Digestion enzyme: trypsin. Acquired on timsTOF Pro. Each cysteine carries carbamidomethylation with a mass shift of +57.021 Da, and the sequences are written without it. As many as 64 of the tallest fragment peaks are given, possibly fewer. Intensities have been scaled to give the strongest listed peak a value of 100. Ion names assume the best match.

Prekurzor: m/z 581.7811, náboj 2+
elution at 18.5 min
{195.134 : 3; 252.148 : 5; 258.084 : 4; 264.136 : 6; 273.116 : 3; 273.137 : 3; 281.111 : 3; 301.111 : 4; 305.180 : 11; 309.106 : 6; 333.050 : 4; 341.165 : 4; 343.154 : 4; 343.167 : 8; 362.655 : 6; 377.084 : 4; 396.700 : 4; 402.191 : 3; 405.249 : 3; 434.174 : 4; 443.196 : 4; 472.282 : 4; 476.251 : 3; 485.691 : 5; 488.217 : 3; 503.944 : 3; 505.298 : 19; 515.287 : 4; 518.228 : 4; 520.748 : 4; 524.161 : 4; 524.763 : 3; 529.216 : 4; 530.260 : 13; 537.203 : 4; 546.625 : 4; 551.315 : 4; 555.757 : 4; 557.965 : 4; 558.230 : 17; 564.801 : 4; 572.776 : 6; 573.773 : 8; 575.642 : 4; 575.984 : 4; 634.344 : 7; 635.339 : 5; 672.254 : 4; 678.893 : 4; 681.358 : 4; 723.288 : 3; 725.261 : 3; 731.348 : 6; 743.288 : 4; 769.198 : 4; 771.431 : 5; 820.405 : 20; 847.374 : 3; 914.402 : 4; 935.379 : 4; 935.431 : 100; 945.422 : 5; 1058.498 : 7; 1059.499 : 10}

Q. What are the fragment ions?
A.
305.180: y3
343.167: b3
402.191: y8-NH3^2
505.298: y5
524.763: y10^2
529.216: b5
572.776: parent-H2O^2
634.344: y6
820.405: y8
935.431: y9

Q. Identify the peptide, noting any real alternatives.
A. NLDGEETVGTK
Conf.: confident, 99%